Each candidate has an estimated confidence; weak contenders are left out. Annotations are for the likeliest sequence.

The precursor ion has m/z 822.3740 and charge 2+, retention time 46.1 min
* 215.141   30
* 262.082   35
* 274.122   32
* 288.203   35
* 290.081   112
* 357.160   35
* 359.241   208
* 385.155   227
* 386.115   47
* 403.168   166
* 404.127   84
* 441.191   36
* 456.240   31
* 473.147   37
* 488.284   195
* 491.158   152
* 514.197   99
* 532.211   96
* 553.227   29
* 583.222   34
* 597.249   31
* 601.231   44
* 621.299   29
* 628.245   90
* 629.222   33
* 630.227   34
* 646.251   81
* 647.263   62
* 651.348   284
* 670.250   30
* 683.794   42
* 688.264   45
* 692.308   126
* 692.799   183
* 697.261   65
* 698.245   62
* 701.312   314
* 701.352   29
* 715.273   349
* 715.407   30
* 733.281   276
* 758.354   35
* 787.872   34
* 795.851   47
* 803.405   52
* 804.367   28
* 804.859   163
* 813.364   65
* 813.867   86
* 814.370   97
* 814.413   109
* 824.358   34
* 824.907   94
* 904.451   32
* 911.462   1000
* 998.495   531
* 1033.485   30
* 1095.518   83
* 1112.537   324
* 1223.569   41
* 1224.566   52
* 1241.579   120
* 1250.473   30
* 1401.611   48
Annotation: 288.203 -> y_2, 359.241 -> y_3, 488.284 -> y_4, 651.348 -> y_5, 814.413 -> y_6, 911.462 -> y_7, 456.240 -> y_7++, 998.495 -> y_8, 1112.537 -> y_9, 1241.579 -> y_10, 621.299 -> y_10++, 1401.611 -> y_11, 701.312 -> y_11++, 403.168 -> b_3, 532.211 -> b_4, 646.251 -> b_5, 733.281 -> b_6, 1095.518 -> y_9-NH3, 1223.569 -> y_10-H2O, 1224.566 -> y_10-NH3, 692.308 -> y_11-H2O++, 692.799 -> y_11-NH3++, 385.155 -> b_3-H2O, 514.197 -> b_4-H2O, 628.245 -> b_5-H2O, 629.222 -> b_5-NH3, 715.273 -> b_6-H2O, 215.141 -> a_2, 813.364 -> parent-H2O++, 813.867 -> parent-NH3++, 274.122 -> int LC(cam), 290.081 -> int C(cam)E, 386.115 -> int C(cam)EN-H2O, 404.127 -> int C(cam)EN, 491.158 -> int C(cam)ENS, 553.227 -> int PYYE, 814.370 -> parent-NH3++ isotope
ID: ELC(cam)ENSPYYEAIR - very high
Chemical formula: C71H106N18O25S
Calculated mass: 1642.7297 Da
Mass error: +2.3 ppm
Intensity explained: 83%
Bond coverage: 10 of 12
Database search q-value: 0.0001
Stretches of unproven order: E1-L2, I12-R13

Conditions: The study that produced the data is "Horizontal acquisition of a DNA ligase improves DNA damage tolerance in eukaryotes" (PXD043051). This one is from Adineta vaga. Digestion enzyme: trypsin. Mass spectrometer: timsTOF Pro.